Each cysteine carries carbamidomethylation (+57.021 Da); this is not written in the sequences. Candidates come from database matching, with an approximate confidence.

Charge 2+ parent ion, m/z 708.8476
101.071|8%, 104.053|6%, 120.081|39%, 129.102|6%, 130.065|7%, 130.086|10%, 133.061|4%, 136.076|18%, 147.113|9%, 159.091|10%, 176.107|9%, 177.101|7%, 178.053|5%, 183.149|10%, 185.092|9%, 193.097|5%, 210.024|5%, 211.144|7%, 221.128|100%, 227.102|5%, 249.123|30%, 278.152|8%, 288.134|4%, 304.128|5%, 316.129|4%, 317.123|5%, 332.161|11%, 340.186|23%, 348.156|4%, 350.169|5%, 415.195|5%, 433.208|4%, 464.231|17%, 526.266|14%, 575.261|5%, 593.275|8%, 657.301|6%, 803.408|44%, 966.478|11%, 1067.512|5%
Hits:
* TFTTYPIEWMK: 99%
Modified residues: none; Bonds covered: 8 of 10; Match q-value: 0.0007; Measured neutral mass: 1415.681 Da
Interpreted peaks: {"a2+": 221.128, "y6+": 803.408, "imm F": 120.081, "b2+": 249.123, "PIE internal": 340.186, "imm Y": 136.076, "y3+": 464.231, "PIEW internal": 526.266, "b3-H2O+": 332.161, "y7+": 966.478, "imm W": 159.091, "y1-NH3+": 130.086, "PI-CO internal": 183.149, "y1+": 147.113, "y2+": 278.152, "y4+": 593.275, "PI internal": 211.144, "y1-H2O+": 129.102, "imm M": 104.053, "PIEWM internal": 657.301, "y8+": 1067.512, "b3+": 350.169, "y4-H2O+": 575.261, "EW internal": 316.129, "b4-H2O+": 433.208, "EW-CO internal": 288.134}

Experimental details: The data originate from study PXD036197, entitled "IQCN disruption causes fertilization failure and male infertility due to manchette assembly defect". The sample was taken from Mus musculus. The study examines how loss of the IQ-motif protein IQCN causes sperm head defects and fertilization failure. Calmodulin was immunoprecipitated from testes of wild-type and Iqcn knockout mice (two per group) and co-precipitated proteins were quantified label-free by LC-MS to find calmodulin-binding proteins altered by IQCN loss. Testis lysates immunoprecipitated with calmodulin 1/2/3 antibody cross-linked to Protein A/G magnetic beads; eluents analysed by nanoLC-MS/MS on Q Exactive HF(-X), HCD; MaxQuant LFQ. Sample details: strain: C57BL/6J; material: testis; time: 8 weeks of age; extract: calmodulin immunoprecipitation eluate. The protease here was trypsin. Spectra from Q Exactive HF. These are deconvoluted peaks, so an ion of higher charge, the precursor included, can appear at its 1+ m/z.